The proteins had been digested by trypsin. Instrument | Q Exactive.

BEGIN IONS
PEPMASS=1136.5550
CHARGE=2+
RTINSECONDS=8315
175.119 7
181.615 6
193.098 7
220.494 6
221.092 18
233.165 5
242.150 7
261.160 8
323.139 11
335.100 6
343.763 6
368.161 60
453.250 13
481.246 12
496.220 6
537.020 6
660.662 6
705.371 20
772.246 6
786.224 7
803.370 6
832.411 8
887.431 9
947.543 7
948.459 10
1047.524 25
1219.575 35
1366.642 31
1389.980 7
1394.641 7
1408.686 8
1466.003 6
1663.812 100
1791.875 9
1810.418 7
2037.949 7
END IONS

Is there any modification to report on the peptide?
None.

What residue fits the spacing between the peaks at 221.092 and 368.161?
With a residue mass of 147.068, phenylalanine (F) matches the gap of 147.069.

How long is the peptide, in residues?
20 residues.

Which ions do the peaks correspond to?
175.119: y1; 705.371: y6; 948.459: y8; 1047.524: y9; 1219.575: y11; 1366.642: y12; 1663.812: y15; 832.411: y15++; 1791.875: y16; 221.092: b2; 368.161: b3; 481.246: b4; 803.370: y7-NH3; 887.431: y16-H2O++; 193.098: a2; 453.250: a4; 233.165: internal FI-CO; 242.150: internal IQ; 261.160: internal FI

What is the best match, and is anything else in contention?
GYFIQPTVFGDVQDNMTIAR (prob. 99%)

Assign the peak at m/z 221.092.
The peak at m/z 221.092 belongs to b2, i.e. the first 2 residues (GY), charge 1+.

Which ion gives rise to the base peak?
The peak at m/z 1663.812 comes from y15, that is, the last 15 residues (PTVFGDVQDNMTIAR), charge 1+.

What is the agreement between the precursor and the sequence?
Calculation gives m/z 1136.5570, hence an error of -1.7 ppm.